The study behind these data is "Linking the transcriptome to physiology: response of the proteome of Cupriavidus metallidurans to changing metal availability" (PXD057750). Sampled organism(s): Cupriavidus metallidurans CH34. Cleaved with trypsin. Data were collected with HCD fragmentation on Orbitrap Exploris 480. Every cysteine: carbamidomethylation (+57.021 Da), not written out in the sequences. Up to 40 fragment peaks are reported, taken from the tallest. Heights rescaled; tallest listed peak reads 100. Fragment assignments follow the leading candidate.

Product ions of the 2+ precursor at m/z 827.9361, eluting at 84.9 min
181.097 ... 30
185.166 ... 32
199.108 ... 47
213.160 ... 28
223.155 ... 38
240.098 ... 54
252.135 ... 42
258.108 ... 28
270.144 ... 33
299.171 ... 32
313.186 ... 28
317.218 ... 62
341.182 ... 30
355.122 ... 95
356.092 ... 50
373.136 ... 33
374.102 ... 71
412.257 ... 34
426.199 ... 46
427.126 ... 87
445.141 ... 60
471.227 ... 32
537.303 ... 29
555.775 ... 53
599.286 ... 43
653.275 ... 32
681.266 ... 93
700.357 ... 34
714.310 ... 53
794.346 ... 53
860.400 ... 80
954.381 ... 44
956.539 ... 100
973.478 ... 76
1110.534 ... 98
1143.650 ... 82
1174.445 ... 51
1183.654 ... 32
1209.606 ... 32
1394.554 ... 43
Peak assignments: 317.218 y3 +LGK | 956.539 y9 | 1183.654 y11 +IN | 258.108 b2 +EQ | 373.136 b3 +D | 240.098 b2-H2O | 355.122 b3-H2O | 252.135 int(PAT-H2O) | 270.144 int(PAT)
Peptide candidates:
1. EQDVINPATQELLGK 0.90
Mods: none | Elemental formula: C71H119N19O26 | Monoisotopic mass: 1653.8574 Da | Mass error: +0.2 ppm | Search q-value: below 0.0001 | From protein: Succinate-semialdehyde dehydrogenase (gabD, Q1LG97) | Residues: 21-35 | Protein's organism: Cupriavidus metallidurans | Observed mass: 1653.858 Da